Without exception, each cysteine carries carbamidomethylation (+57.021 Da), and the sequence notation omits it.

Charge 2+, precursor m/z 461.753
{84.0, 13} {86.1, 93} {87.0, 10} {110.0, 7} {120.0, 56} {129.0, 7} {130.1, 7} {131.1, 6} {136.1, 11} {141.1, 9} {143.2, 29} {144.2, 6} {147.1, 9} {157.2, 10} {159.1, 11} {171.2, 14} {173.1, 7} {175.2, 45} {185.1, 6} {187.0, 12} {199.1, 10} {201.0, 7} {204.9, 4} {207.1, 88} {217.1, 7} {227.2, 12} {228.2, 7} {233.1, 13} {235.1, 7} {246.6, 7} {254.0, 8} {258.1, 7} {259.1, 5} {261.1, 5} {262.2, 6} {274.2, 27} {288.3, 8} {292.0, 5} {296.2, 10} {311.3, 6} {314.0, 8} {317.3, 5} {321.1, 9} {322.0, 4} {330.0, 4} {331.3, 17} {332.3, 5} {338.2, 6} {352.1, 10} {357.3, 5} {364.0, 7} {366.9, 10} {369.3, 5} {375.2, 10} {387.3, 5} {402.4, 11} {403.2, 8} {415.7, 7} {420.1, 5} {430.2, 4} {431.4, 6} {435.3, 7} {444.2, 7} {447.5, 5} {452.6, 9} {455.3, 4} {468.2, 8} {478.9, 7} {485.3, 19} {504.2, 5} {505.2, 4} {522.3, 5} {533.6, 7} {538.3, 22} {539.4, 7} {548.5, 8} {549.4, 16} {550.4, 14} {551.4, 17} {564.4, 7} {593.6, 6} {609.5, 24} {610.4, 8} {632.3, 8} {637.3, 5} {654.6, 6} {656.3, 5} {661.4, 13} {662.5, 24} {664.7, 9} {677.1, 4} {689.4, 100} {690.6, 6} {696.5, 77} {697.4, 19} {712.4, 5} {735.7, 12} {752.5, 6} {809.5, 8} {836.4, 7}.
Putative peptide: (+42.01)-ALSAYSLR
Estimated confidence: near certain
Modified residues: acetylation on the N-terminus | Elemental formula: C41H67N11O13 | Cleavages seen: 7 of 7 | Protein match: Uncharacterized protein (TGME49_261475, S8F4G4) | Species: Toxoplasma gondii | Neutral mass: 921.491 Da
Fragment matches: 175.2 is y1 | 288.3 is y2 | 375.2 is y3 | 538.3 is y4 | 609.5 is y5 | 696.5 is y6 | 809.5 is y7 | 227.2 is b2 | 157.2 is y1-H2O | 296.2 is b3-H2O | 199.1 is a2 | 136.1 is imm Y | 539.4 is y4 iso1 | 610.4 is y5 iso1 | 697.4 is y6 iso1

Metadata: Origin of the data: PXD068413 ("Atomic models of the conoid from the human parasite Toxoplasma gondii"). The sample was taken from Toxoplasma gondii. The protease here was trypsin. The measurements were made on Orbitrap Eclipse. MS2 resolution: low (0.5 m/z tolerance).